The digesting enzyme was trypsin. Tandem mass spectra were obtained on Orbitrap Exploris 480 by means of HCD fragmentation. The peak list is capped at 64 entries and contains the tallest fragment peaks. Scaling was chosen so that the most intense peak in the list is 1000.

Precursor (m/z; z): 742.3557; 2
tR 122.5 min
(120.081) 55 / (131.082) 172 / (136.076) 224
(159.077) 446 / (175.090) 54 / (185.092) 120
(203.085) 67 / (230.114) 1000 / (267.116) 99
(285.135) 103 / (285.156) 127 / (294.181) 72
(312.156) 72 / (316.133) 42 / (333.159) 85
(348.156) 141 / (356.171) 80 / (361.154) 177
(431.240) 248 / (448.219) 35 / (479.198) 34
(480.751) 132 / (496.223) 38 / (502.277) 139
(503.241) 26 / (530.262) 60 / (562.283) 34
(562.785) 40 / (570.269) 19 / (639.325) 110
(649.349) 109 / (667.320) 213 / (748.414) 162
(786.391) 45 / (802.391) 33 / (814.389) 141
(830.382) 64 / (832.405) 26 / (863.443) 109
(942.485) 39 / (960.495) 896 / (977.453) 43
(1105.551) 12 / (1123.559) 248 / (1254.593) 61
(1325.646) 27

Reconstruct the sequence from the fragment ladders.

The 2+ precursor at m/z 742.3557 corresponds to a neutral mass of 1482.697 Da.

y series, C-terminal end first, starting from the mass of water plus a proton (19.018):
y2 294.181: +275.163 = a gap, perhaps F + K
y3 431.240: +137.059 = H
y4 502.277: +71.037 = A
y5 649.349: +147.072 = F
y6 748.414: +99.065 = V
y7 863.443: +115.029 = D
y8 960.495: +97.052 = P
y9 1123.559: +163.064 = Y
y10 1254.593: +131.034 = M
y11 1325.646: +71.053 = A
From: last y ion; to: whole peptide (MH+); difference: 158.06 = a gap, perhaps A + S, or G + T

b ladder, read from the N-terminal end, beginning with a proton (1.007):
b2 159.077: +158.070 = a gap, perhaps A + S, or G + T
b3 230.114: +71.037 = A
b4 361.154: +131.040 = M

Reading, N- to C-terminus: [158.070]AMYPDVFAH[275.163] (unresolved stretches are given as masses).

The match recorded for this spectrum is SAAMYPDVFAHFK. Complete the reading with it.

158.070 Da is SA, whose residues add up to 158.069.
275.163 Da is FK, whose residues add up to 275.163.
Total: 1482.697 Da calculated, 1482.697 Da from the precursor.

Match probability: 99%
Peak annotations:
y2 294.181
y3 431.240
y4 502.277
y5 649.349
y6 748.414
y7 863.443
y8 960.495
y8^2 480.751
y9 1123.559
y9^2 562.283
y10 1254.593
y11 1325.646
b2 159.077
b3 230.114
b4 361.154
y8-H2O 942.485
y9-H2O 1105.551
a2 131.082
a4 333.159
int(AM-CO) 175.090
int(AM) 203.085
int(HF) 285.135
int(PDV) 312.156
int(FAH) 356.171
int(FAHF) 503.241
int(PDVFA) 530.262
int(PDVFAH) 667.320
imm(F) 120.081
imm(Y) 136.076
y9^2 iso1 562.785